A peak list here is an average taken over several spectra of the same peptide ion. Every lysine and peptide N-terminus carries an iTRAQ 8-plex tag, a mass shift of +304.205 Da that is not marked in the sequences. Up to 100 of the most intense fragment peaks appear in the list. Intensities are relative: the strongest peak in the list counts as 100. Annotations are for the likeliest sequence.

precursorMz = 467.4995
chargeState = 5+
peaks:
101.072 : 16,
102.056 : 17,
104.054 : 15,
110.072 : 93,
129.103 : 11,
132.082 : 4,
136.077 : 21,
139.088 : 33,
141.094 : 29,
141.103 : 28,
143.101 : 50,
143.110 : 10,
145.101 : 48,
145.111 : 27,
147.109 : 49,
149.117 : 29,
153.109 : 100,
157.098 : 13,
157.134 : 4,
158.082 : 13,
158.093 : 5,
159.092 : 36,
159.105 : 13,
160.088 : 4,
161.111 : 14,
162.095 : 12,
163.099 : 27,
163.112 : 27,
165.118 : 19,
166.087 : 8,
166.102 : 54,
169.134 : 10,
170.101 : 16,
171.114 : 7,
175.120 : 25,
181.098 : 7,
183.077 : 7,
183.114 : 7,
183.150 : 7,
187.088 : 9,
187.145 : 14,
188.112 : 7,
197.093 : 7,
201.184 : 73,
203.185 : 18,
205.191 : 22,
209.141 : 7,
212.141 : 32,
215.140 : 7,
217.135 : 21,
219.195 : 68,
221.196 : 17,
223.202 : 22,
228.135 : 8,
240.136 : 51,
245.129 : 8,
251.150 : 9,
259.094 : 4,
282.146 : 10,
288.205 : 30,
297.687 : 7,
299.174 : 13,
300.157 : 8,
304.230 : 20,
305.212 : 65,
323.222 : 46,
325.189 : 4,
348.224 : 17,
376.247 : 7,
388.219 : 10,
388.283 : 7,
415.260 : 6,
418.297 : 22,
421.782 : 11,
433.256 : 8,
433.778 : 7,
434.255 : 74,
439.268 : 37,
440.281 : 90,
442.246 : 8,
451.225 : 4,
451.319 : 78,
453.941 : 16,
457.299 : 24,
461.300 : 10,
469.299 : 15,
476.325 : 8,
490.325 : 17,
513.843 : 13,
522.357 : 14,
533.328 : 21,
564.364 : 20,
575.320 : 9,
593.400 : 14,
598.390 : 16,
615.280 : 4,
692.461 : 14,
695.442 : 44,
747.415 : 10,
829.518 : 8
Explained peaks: 110.072 Imm-H, 451.319 y1, 434.255 b1, 305.212 whole tag, 102.056 Imm-E, 490.325 b3++, 593.400 y3, 522.357 y2, 692.461 y4, 829.518 y5, 415.260 y5++
Matches: {"EIKPTTILHVAAK": "fairly confident, 90%"}
PTMs: only the fixed ones
Calculated mass: 2332.4610 Da
Share of listed intensity explained: 18%
Protein: Inorganic triphosphatase (ygiF, P30871)
Residues: 206-218

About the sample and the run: In terms of species, the sample is from Escherichia coli. Acquired with HCD fragmentation.